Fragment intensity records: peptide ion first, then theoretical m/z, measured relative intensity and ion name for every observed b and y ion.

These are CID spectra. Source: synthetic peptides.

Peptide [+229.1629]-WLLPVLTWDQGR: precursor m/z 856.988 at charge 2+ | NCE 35
360.199 260 y3
416.250 270 b1
475.226 20 y4
487.756 10 y8 2+
529.334 529 b2
592.825 30 y10 2+
642.418 669 b3
661.305 30 y5
739.470 20 b4
762.353 70 y6
838.539 150 b5
875.437 60 y7
951.623 90 b6
974.505 20 y8
1052.671 60 b7
1071.558 999 y9
1184.642 300 y10
1297.726 230 y11
1353.777 250 b9
1538.857 10 b11

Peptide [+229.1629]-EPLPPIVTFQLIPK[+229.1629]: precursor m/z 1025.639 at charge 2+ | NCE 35
359.213 100 b1
376.276 160 y1
456.266 70 b2
473.328 999 y2
569.350 609 b3
586.413 70 y3
666.402 20 b4
699.497 70 y4
741.468 90 y11 2+
763.455 10 b5
798.010 70 y12 2+
827.555 20 y5
846.537 200 y13 2+
876.539 150 b6
974.624 10 y6
975.608 330 b7
1076.655 170 b8
1174.740 40 y8
1223.724 100 b9
1384.877 10 y10
1464.866 20 b11
1481.929 50 y11
1577.950 220 b12
1675.003 20 b13

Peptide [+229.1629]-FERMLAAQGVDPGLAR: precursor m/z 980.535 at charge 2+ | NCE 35
513.314 999 y5
724.382 50 b11 2+
727.410 20 y7
801.419 30 b13 2+
893.480 30 b15 2+
1447.756 989 b11
1785.952 20 b15

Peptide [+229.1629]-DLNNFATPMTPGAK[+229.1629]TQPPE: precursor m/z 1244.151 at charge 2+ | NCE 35
458.281 20 b2
572.324 50 b3
686.367 110 b4
833.435 190 b5
904.473 290 b6
928.530 40 y6
959.019 60 b14 2+
999.567 20 y7
1005.520 519 b7
1009.543 100 b15 2+
1056.589 60 y8
1073.572 999 b16 2+
1102.573 10 b8
1122.098 30 b17 2+
1153.641 350 y9
1170.625 10 b18 2+
1254.689 60 y10
1334.661 180 b10
1385.730 10 y11
1482.782 480 y12
1488.735 10 b12
1559.773 30 b13
1583.830 110 y13
1654.867 60 y14
1801.936 30 y15
1915.979 10 y16
1917.030 20 b14

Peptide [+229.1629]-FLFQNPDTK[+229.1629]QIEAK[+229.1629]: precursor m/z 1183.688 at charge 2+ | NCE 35
376.276 100 y1
377.239 110 b1
447.313 190 y2
490.323 200 b2
576.355 130 y3
637.391 220 b3
638.405 250 y7 2+
689.440 100 y4
744.445 170 y9 2+
765.450 370 b4
775.443 50 b9 2+
801.467 120 y10 2+
817.498 120 y5
839.472 110 b10 2+
865.496 40 y11 2+
879.493 659 b5
896.014 70 b11 2+
939.030 170 y12 2+
960.535 390 b12 2+
976.545 90 b6
995.572 470 y13 2+
1091.572 839 b7
1275.804 999 y7
1390.831 80 y8
1487.883 979 y9
1549.878 90 b9
1601.926 370 y10
1677.937 180 b10
1729.985 100 y11
1791.021 150 b11
1877.053 210 y12
1920.063 280 b12
1990.137 100 y13
1991.100 210 b13

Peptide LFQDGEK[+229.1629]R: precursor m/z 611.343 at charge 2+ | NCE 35
175.119 10 y1
261.160 20 b2
359.724 999 y4 2+
389.218 10 b3
417.238 30 y5 2+
481.267 70 y6 2+
504.245 60 b4
524.287 30 b7 2+
532.377 220 y2
554.801 140 y7 2+
561.267 80 b5
661.419 10 y3
690.309 50 b6
718.441 50 y4
833.468 30 y5
961.526 30 y6
1047.567 60 b7

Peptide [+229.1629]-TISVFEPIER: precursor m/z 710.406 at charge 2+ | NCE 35
304.162 20 y2
331.218 190 b1
417.246 10 y3
444.302 160 b2
445.243 40 y7 2+
514.298 909 y4
531.334 150 b3
545.301 20 y9 2+
630.402 230 b4
643.341 50 y5
777.471 220 b5
790.409 190 y6
889.478 110 y7
906.513 999 b6
976.510 310 y8
1003.566 20 b7
1089.594 220 y9
1116.650 80 b8
1245.693 180 b9